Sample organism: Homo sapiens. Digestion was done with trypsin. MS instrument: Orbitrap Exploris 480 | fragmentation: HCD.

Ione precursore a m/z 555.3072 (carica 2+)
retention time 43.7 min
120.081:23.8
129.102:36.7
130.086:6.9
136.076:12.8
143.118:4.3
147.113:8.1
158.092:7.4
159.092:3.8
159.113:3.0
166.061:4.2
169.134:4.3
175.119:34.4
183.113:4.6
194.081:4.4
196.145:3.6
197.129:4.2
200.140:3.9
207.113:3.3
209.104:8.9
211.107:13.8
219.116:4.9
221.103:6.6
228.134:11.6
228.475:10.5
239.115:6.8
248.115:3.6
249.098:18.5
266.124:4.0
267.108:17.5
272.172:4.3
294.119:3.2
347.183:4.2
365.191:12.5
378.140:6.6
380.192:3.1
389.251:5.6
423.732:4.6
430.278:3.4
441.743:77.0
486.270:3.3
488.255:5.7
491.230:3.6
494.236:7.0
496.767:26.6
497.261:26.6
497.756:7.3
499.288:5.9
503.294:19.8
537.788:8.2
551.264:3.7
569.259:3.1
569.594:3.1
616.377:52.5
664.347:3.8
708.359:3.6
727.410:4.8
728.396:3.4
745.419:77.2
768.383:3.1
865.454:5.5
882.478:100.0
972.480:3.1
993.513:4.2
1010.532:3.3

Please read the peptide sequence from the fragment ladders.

In neutral form, the 2+ precursor at m/z 555.3072 has a mass of 1108.600 Da.

Series: y; read from: C-terminus; start: water plus a proton (19.018):
y1 175.119: +156.101 = R
y3 389.251: +214.132 = a gap (could be L/I + T, in either order)
y4 503.294: +114.043 = N
y5 616.377: +113.083 = L/I
y6 745.419: +129.042 = E
y7 882.478: +137.059 = H
y8 1010.532: +128.054 = Q
Last y ion to whole peptide (MH+): 99.08 = V

Start at 1.007 (a proton) and follow the b series from the N-terminus:
b2 228.134: +227.127 = a gap (could be A + R, or L/I + N, or Q + V, in either order)
b3 365.191: +137.057 = H
b4 494.236: +129.045 = E

These steps get as far as VQHELN<214.132>R, leaving the gaps open. Any L could be I.

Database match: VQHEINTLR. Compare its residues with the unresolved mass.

TL accounts for the 214.132 gap (calc. 214.132).
Total: 1108.599 Da calculated, 1108.600 Da from the precursor.

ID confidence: 99%
Explained peaks:
y_1-NH3+: 158.092
y_1+: 175.119
a_2+: 200.140
b_2-NH3+: 211.107
b_2+: 228.134
internal HE-CO: 239.115
internal HE-H2O: 249.098
internal QH: 266.124
internal HE: 267.108
b_3-H2O+: 347.183
b_3+: 365.191
internal HEI: 380.192
y_3+: 389.251
y_7++: 441.743
y_4-NH3+: 486.270
b_4+: 494.236
y_8-H2O++: 496.767
y_8-NH3++: 497.261
y_4+: 503.294
y_5+: 616.377
y_6-H2O+: 727.410
y_6-NH3+: 728.396
y_6+: 745.419
y_7-NH3+: 865.454
y_7+: 882.478
y_8-NH3+: 993.513
y_8+: 1010.532